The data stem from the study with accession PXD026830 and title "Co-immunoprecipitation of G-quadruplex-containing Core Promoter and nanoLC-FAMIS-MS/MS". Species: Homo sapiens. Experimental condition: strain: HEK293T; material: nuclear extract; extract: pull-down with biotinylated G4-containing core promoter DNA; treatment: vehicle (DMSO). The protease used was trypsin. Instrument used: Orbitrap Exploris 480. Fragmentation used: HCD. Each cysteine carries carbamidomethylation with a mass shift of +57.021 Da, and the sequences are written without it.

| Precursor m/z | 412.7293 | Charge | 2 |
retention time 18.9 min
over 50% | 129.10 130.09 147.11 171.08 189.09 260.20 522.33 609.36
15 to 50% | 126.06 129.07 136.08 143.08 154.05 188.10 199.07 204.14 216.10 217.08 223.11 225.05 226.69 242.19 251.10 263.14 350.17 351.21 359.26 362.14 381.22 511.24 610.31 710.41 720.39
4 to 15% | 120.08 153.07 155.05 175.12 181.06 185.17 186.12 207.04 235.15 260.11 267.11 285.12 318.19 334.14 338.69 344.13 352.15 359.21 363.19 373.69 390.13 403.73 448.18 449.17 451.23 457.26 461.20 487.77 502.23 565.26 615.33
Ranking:
#1 NTSYVLK, 0.99
Elemental formula: C37H61N9O12 | Theoretical neutral mass: 823.4440 Da | Mass error: +0.1 ppm | Bonds covered: 6 of 6 | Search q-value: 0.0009 | Protein match: Zinc finger protein 280C (ZNF280C, Q8ND82) | Protein positions: 168-174 | Organism: Homo sapiens | Stretches of unproven order: none
Identified fragments:
| m/z | ion |
|---|---|
| 147.11 | y(1) |
| 129.10 | y(1)-18 |
| 260.20 | y(2) |
| 522.33 | y(4) |
| 130.09 | y(1)-17 |
| 609.36 | y(5) |
| 188.10 | a(2) |
| 359.26 | y(3) |
| 136.08 | immonium Y |
| 350.17 | internal SYV |
| 216.10 | b(2) |
| 242.19 | y(2)-18 |
| 710.41 | y(6) |
| 199.07 | b(2)-17 |
| 334.14 | internal TSY-18 |
| 352.15 | internal TSY |
| 403.73 | prec-18^2 |
| 448.18 | b(4)-18 |
| 565.26 | b(5) |
| 285.12 | b(3)-18 |
| 449.17 | b(4)-17 |